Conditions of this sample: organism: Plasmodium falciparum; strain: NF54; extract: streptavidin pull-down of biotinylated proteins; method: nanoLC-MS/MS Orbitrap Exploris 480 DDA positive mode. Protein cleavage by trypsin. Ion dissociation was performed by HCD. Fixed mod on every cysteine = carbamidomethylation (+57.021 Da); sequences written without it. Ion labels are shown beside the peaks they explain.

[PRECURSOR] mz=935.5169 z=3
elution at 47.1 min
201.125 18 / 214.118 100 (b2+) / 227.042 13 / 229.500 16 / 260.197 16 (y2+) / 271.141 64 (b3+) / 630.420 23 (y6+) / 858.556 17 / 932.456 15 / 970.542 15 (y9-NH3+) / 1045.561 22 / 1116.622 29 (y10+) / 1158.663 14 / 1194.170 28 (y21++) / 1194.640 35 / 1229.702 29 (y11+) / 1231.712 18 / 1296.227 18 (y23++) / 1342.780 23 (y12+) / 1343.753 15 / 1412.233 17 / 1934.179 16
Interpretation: NVGFPEQVHNLNILLEEDIGTLVIK (90%)
Molecular formula: C127H206N32O39
Precursor error: +6.0 ppm
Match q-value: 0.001
Observed mass: 2803.529 Da
Residues whose order the peaks leave open: N1-V2, P5-I13, E16-I19, G20-V23, I24-K25